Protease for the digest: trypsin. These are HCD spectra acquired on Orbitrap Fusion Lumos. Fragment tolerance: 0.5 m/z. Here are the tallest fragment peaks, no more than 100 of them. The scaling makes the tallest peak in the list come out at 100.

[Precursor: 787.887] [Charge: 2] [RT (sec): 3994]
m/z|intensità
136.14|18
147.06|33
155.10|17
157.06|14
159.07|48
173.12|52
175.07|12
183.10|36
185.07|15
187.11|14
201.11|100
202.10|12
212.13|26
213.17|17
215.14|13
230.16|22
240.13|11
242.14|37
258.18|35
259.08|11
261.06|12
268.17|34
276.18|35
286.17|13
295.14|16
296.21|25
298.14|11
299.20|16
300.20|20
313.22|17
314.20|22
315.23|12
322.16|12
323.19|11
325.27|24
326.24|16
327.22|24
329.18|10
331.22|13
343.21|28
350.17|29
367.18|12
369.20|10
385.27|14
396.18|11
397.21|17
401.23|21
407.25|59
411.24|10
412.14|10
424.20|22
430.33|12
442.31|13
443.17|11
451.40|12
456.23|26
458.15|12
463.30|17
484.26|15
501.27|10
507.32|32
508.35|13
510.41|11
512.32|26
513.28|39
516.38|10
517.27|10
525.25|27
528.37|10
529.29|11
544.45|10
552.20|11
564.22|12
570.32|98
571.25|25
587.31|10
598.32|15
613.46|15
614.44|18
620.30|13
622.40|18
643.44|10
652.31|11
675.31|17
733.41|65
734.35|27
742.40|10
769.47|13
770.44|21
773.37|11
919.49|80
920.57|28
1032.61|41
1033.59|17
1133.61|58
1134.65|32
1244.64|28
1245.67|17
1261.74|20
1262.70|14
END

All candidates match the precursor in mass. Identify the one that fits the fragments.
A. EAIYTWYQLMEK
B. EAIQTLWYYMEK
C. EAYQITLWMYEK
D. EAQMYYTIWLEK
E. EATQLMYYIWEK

B, that is, EAIQTLWYYMEK. Compare the matched b and y ions: 6 for A, 13 for B, 4 for C, 4 for D and 7 for E.

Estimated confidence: high, 99%
Fragment assignments:
- imm Y, 136.14
- y1, 147.06
- imm W, 159.07
- a2, 173.12
- b2-H2O, 183.10
- b2, 201.11
- y2-H2O, 258.18
- y2, 276.18
- a3, 286.17
- b3-H2O, 296.21
- b3, 314.20
- y3, 407.25
- b4-H2O, 424.20
- b4, 442.31
- b5-H2O, 525.25
- y4, 570.32
- y4 M+1, 571.25
- y5, 733.41
- y5 M+1, 734.35
- y6, 919.49
- y6 M+1, 920.57
- y7, 1032.61
- y7 M+1, 1033.59
- y8, 1133.61
- y8 M+1, 1134.65
- y9-NH3, 1244.64
- y9-NH3 M+1, 1245.67
- y9, 1261.74
- y9 M+1, 1262.70